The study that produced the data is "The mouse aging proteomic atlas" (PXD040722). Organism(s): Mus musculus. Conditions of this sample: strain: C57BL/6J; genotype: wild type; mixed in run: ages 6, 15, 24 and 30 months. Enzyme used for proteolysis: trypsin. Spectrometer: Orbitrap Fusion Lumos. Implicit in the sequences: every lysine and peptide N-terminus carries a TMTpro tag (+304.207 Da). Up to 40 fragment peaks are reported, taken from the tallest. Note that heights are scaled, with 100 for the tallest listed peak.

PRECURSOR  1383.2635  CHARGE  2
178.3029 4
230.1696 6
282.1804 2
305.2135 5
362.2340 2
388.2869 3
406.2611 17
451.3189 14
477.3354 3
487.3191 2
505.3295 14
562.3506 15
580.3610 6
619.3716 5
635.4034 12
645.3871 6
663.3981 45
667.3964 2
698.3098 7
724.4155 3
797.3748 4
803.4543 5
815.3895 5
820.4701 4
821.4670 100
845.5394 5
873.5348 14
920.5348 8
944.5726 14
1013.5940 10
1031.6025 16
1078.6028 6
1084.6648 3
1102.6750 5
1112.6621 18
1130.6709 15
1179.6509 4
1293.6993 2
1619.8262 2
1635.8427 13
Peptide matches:
- TVGTPIASVPGSTNTGTVPGSEK | 99%
Modified residues: only the fixed ones; Error: +0.7 ppm; Matched intensity: 89%; Backbone bonds with an ion: 17 of 22; Source protein: 26S proteasome non-ATPase regulatory subunit 1 (Psmd1, Q3TXS7); Residues: 270-292; Taxon: Mus musculus
Assigned peaks:
178.3029 4 [?]
230.1696 6 [?]
282.1804 2 [int. PIA]
305.2135 5 [whole tag]
362.2340 2 [?]
388.2869 3 [?]
406.2611 17 [b1]
451.3189 14 [y1]
477.3354 3 [a2]
487.3191 2 [b2-H2O]
505.3295 14 [b2]
562.3506 15 [b3]
580.3610 6 [y2]
619.3716 5 [?]
635.4034 12 [a4]
645.3871 6 [b4-H2O]
663.3981 45 [b4]
667.3964 2 [y3]
698.3098 7 [?]
724.4155 3 [y4]
797.3748 4 [?]
803.4543 5 [y5-H2O]
815.3895 5 [?]
820.4701 4 [?]
821.4670 100 [y5]
845.5394 5 [a6]
873.5348 14 [b6]
920.5348 8 [y6]
944.5726 14 [b7]
1013.5940 10 [b8-H2O]
1031.6025 16 [b8]
1078.6028 6 [y8]
1084.6648 3 [?]
1102.6750 5 [a9]
1112.6621 18 [b9-H2O]
1130.6709 15 [b9]
1179.6509 4 [y9]
1293.6993 2 [y10]
1619.8262 2 [?]
1635.8427 13 [y14]